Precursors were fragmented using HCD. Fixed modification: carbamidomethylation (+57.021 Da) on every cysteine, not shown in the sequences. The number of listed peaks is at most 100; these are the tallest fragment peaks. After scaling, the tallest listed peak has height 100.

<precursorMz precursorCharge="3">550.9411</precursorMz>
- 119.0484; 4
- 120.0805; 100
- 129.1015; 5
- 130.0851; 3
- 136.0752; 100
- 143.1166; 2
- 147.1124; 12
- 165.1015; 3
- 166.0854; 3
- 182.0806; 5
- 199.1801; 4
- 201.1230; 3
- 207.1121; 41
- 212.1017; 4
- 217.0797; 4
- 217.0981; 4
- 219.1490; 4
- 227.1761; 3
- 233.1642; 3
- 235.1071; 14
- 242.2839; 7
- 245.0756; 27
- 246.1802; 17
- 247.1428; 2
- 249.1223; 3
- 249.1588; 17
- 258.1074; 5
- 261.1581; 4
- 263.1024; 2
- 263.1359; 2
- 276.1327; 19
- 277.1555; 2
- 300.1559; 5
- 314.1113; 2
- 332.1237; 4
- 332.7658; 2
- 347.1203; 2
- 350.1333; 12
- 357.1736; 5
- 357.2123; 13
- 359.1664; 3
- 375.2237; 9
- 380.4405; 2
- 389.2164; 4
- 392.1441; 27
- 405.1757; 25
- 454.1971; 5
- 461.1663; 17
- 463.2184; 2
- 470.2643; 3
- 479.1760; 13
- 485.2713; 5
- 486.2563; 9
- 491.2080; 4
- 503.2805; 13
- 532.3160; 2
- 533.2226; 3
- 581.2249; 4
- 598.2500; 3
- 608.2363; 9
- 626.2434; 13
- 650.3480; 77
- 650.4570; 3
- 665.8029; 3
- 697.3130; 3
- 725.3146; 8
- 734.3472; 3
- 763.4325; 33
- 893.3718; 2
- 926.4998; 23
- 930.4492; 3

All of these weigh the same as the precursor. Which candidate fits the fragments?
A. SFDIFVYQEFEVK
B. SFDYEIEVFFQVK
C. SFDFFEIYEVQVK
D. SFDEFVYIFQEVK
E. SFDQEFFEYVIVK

D

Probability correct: 99%
Ion assignments: imm(F) at 120.0805; y1-H2O at 129.1015; y1-NH3 at 130.0851; imm(Y) at 136.0752; y1 at 147.1124; a2 at 207.1121; DE-CO internal at 217.0797; b2-H2O at 217.0981; FV-CO internal at 219.1490; IF-CO internal at 233.1642; b2 at 235.1071; DE internal at 245.0756; y2 at 246.1802; FV internal at 247.1428; YI-CO internal at 249.1588; QE internal at 258.1074; IF internal at 261.1581; FD internal at 263.1024; VY internal at 263.1359; FQ internal at 276.1327; YI internal at 277.1555; b3-H2O at 332.1237; b3 at 350.1333; QEV internal at 357.1736; y3-H2O at 357.2123; y3 at 375.2237; IFQ internal at 389.2164; FDE internal at 392.1441; FQE internal at 405.1757; b4-H2O at 461.1663; b4 at 479.1760; y4-H2O at 485.2713; y4-NH3 at 486.2563; y4 at 503.2805; a5 at 598.2500; b5-H2O at 608.2363; b5 at 626.2434; y5 at 650.3480; a6 at 697.3130; b6 at 725.3146; y6 at 763.4325; y7 at 926.4998